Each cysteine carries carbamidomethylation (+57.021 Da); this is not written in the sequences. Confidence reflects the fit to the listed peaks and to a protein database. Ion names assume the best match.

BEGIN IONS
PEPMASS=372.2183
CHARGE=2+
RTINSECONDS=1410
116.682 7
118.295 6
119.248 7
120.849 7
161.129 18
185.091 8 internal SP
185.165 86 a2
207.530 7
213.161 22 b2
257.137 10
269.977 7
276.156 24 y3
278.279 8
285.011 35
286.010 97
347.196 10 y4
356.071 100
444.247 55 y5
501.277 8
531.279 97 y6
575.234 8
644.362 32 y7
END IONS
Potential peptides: {"VLSPAGSL": "secure"}
Mods: none; Formula: C33H58N8O11; Theoretical neutral mass: 742.4225 Da; Bonds covered: 5 of 7; Protein match: Transcription factor HIVEP3 (HIVEP3, Q5T1R4); Location: 1431-1438; Neutral mass: 742.422 Da; Specificity: one end was not made by the enzyme; Residues whose order the peaks leave open: G6-L8

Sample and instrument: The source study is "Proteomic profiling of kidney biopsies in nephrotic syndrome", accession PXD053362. Sample from Homo sapiens. Recorded for this sample: material: laser-microdissected kidney biopsy tissue (FFPE); clinical group: idiopathic nephrotic syndrome. The proteins underwent trypsin digestion. Recorded with HCD fragmentation (instrument: Orbitrap Exploris 480).